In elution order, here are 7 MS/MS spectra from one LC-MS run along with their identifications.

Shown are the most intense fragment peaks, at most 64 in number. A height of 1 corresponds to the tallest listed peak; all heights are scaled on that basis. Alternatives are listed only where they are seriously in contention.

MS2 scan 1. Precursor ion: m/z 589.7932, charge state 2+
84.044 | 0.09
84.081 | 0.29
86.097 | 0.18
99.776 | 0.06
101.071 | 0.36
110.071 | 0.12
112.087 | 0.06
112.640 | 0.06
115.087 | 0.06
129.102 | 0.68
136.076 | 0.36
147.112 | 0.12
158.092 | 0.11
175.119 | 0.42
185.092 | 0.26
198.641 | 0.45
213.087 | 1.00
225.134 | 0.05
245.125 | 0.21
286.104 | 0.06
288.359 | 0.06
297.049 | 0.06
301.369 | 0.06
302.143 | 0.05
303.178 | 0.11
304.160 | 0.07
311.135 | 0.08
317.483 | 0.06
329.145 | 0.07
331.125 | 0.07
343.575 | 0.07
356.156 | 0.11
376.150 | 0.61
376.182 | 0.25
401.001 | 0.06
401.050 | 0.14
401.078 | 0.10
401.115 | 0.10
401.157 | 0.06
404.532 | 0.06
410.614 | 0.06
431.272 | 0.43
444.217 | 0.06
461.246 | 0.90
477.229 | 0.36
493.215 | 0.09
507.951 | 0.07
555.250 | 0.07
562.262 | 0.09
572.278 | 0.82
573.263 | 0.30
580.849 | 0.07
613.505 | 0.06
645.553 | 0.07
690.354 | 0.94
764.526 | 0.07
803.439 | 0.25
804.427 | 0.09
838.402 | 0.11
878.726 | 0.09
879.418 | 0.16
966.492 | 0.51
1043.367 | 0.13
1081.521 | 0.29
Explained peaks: y1 +K (147.112); y3 +QR (431.272); y6 +GSD (690.354); y7 +L (803.439); y8 +Y (966.492); y9 +D (1081.521); b2 +PD (213.087); b3 +Y (376.150); y1-H2O (129.102); a2 (185.092); internal SDQ (331.125); imm(Q-NH3) (84.044); imm(K-NH3) (84.081); imm(L/I) (86.097); imm(Q) (101.071); imm(R-NH3) (112.087); imm(Y) (136.076)
Interpretation: PDYLGSDQRK
How sure: very strong
Formula: C50H79N15O18 | Monoisotopic mass: 1177.5728 Da | Matched intensity: 49% | Bond coverage: 6 of 9

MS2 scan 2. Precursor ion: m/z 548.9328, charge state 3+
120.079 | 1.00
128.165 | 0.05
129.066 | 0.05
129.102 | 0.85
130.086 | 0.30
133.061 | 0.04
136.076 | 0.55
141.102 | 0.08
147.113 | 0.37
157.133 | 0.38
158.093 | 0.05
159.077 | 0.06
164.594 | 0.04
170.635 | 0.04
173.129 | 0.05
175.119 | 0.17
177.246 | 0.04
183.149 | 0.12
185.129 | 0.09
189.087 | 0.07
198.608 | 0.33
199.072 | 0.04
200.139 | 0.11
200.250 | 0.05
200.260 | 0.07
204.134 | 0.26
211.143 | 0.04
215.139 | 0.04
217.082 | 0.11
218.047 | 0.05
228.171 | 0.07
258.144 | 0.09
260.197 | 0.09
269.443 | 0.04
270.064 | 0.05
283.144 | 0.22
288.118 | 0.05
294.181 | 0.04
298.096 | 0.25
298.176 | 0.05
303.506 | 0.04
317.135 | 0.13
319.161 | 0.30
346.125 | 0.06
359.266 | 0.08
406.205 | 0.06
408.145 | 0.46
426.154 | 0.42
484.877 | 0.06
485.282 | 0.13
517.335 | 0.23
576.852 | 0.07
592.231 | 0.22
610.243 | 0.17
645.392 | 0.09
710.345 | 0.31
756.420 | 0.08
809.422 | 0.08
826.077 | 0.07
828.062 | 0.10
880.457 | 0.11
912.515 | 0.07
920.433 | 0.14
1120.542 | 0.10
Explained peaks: y1 +K (147.113); y2 +I (260.197); y3 +V (359.266); y5 +SA (517.335); y6 +Q (645.392); b2 +HC(cam) (298.096); b3 +Q (426.154); b5 +PS (610.243); y1-H2O (129.102); y1-NH3 (130.086); y7-NH3 (756.420); b3-H2O (408.145); b5-H2O (592.231); internal SAV (258.144); imm(F) (120.079)
Interpretation: HC(cam)QPSFDQQSAVIK
How sure: very strong
Formula: C70H109N21O23S | Monoisotopic mass: 1643.7726 Da | Matched intensity: 47% | Bond coverage: 8 of 13

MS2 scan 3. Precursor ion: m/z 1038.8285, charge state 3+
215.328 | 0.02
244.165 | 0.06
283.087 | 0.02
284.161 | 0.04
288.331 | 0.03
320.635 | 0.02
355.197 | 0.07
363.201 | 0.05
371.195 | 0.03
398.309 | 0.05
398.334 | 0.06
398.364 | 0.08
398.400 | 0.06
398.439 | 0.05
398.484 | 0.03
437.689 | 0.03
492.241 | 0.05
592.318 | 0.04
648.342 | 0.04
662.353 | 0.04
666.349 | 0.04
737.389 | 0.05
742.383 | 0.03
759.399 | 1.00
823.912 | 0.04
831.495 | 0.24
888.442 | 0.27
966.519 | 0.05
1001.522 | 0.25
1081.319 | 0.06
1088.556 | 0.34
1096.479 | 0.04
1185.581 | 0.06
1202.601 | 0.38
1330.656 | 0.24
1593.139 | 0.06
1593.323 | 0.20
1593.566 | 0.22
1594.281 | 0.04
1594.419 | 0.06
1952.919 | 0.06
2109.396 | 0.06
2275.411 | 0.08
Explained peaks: y3 +STR (363.201); y4 +E (492.241); y6 +AV (662.353); y7 +P (759.399); y8 +E (888.442); y9 +L (1001.522); y10 +S (1088.556); y11 +N (1202.601); y12 +Q (1330.656); y7-H2O++ (371.195); y11-NH3 (1185.581)
Interpretation: TSDETKHNEVNTNSNLQNSLEPAVESTR
How sure: strong
Formula: C125H204N40O53 | Monoisotopic mass: 3113.4497 Da | Matched intensity: 57% | Bond coverage: 9 of 27

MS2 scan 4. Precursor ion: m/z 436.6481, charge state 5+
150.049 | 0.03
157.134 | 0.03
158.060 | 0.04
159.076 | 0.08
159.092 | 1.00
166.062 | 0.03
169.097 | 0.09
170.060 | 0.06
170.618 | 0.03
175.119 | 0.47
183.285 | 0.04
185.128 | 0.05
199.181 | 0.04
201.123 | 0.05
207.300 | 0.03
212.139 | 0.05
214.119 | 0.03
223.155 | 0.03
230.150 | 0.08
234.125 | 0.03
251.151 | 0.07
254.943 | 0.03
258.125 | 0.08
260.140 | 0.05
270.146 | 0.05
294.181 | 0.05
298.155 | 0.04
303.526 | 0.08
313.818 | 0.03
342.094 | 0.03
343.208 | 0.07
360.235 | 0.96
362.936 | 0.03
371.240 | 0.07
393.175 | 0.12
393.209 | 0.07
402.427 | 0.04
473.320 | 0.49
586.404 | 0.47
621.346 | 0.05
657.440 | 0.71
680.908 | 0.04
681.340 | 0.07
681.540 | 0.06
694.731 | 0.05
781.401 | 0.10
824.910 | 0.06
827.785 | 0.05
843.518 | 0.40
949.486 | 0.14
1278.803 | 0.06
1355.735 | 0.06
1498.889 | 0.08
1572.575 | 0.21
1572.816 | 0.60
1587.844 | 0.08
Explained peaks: y1 +R (175.119); y3 +GK (360.235); y4 +I (473.320); y5 +L (586.404); y6 +A (657.440); y7 +W (843.518); b2 +GT (159.076); y3-NH3 (343.208); b6-NH3++ (270.146); internal AL-CO (157.134); internal PA (169.097); internal AL (185.128); internal TK-H2O (212.139); internal LH-CO (223.155); internal TK (230.150); internal LH (251.151); internal WA (258.125); imm(W) (159.092)
Interpretation: GTTKPATWKDLHWALIGKR
How sure: strong
Formula: C101H159N29O25 | Monoisotopic mass: 2178.2062 Da | Matched intensity: 65% | Bond coverage: 7 of 18

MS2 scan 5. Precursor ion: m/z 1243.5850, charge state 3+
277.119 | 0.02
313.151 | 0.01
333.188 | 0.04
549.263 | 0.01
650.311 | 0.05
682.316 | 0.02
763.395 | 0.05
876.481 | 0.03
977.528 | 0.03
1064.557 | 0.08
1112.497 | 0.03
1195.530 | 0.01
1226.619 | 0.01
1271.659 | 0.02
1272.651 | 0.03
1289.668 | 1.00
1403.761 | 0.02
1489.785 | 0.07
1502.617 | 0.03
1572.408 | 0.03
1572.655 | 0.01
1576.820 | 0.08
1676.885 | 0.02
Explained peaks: y3 +ASR (333.188); y5 +TD (549.263); y6 +T (650.311); y7 +I (763.395); y8 +I (876.481); y9 +T (977.528); y10 +S (1064.557); y12 +PQ (1289.668); y14 +SI (1489.785); y15 +S (1576.820); b6 (682.316); b10 (1112.497); b13 +TC(cam)E (1502.617); y12-H2O (1271.659); y12-NH3 (1272.651); b11-H2O (1195.530); internal FE (277.119); internal PQS (313.151)
Interpretation: TVESHQNTTNTC(cam)ESTSFEVSSIPQSTIITTDASR
How sure: strong
Formula: C152H246N44O63S | Monoisotopic mass: 3727.7119 Da | Matched intensity: 94% | Bond coverage: 13 of 33

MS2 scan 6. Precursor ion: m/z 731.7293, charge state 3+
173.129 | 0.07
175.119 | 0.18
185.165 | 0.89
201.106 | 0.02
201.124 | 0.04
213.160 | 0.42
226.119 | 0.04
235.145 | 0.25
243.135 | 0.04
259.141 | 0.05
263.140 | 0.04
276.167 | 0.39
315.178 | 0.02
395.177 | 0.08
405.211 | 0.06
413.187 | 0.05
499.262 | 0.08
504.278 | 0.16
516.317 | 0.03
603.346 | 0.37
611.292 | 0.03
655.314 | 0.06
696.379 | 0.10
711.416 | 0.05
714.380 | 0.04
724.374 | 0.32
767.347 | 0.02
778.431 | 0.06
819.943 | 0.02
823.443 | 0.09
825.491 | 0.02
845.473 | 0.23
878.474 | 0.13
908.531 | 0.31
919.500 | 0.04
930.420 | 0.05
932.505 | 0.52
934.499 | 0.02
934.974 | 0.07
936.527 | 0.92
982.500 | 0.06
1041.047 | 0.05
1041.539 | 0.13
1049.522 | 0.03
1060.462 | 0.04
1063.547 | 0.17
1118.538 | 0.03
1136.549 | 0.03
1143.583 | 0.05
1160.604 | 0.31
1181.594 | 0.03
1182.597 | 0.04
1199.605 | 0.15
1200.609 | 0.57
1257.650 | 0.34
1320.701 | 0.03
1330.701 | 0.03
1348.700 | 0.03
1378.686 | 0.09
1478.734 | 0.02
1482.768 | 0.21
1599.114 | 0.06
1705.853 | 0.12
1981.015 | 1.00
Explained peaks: y1 +R (175.119); y2 +T (276.167); y3 +E (405.211); y4 +V (504.278); y5 +V (603.346); y7 +IE (845.473); y8 +S (932.505); y9 +M (1063.547); y10 +P (1160.604); y11 +P (1257.650); y13 +PQ (1482.768); y14++ +R (819.943); y17 +LND (1981.015); b2 +LV (213.160); b6 (711.416); b8 +PQ (936.527); b12 (1348.700); y2-NH3 (259.141); y6-H2O (714.380); y17-NH3++ (982.500); b8-NH3 (919.500); b12-H2O (1330.701); a2 (185.165); a8 (908.531); a12 (1320.701); internal SI-CO (173.129); internal SI (201.124); internal PQ (226.119); internal IE (243.135); internal PPMS (413.187); internal LNDR (499.262); internal PPMSIE (655.314)
Interpretation: LVLNDRPQPPMSIEVVETR
How sure: very strong
Formula: C95H161N27O30S | Monoisotopic mass: 2192.1623 Da | Matched intensity: 72% | Bond coverage: 13 of 18
Probable co-eluting peptide: YVGTYTNFEIVR/2 at m/z 731.37, with b2 (263.140); y4 (516.317); y7 (878.474); y8 (1041.539); y10 (1199.605)

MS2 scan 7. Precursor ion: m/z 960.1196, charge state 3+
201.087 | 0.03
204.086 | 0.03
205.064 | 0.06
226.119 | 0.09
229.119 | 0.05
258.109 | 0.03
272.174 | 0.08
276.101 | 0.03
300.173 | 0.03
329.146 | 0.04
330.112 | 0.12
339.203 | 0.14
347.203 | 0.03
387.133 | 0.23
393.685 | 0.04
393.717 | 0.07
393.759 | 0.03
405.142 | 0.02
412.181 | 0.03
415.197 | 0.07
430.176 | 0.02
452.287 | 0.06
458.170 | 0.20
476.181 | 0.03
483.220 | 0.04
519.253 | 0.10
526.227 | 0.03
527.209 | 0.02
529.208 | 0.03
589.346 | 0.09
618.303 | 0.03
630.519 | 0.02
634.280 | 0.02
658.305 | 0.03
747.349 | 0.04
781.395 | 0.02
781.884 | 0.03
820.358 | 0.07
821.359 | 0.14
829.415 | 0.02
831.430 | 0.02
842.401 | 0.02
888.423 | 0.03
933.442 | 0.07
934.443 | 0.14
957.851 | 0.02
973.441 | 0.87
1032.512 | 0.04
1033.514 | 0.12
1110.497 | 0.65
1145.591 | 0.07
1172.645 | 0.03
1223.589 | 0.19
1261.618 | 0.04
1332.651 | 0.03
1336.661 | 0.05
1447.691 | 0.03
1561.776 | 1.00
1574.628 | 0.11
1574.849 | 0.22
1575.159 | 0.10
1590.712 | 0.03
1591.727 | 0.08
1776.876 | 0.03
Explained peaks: y2 +PR (272.174); y5 +MTN (618.303); y6 +E (747.349); y8 +PE (973.441); y9 +H (1110.497); y10 +I (1223.589); y11 +L (1336.661); y13 +PQ (1561.776); y13++ (781.395); b2 +EA (201.087); b4 +M(ox)G (405.142); b5 +A (476.181); y12-NH3 (1447.691); b3-H2O (330.112); b4-H2O (387.133); b5-CH4SO (412.181); b5-H2O (458.170); b6-CH4SO (483.220); b6-H2O (529.208); internal M(ox)G (205.064); internal PQ (226.119); internal EQ (258.109); internal AM(ox)G (276.101); internal WL (300.173); internal AEQ (329.146); internal PQL (339.203); internal WLD (415.197); internal PQLI (452.287); internal PQLIH (589.346)
Interpretation: EAM(ox)GAAEQWLDVPQLIHPEEMTNPR
How sure: strong
Formula: C124H192N34O41S2 | Monoisotopic mass: 2877.3426 Da | Matched intensity: 69% | Bond coverage: 11 of 24
Probable co-eluting peptide: IDVGSDADLVIWDGDATR/2 at m/z 959.46, with b2 (229.119); y3 (347.203); y5 (519.253); y6 (634.280); b7 (658.305); y7 (820.358); y8 (933.442); y9 (1032.512); y10 (1145.591)

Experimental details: Taxon: Schistosoma mansoni. The study maps the proteins of the esophagus and gut of adult Schistosoma mansoni to find vaccine candidates targeted by protective immunity. Dissected esophageal fragments and male heads were compared by shotgun proteomics with the posterior third of the male body, used as a reference proteome for relative quantification. Sample conditions: material: esophageal fragment; time: adult, 45 days after mouse infection. Cleavage enzyme: trypsin.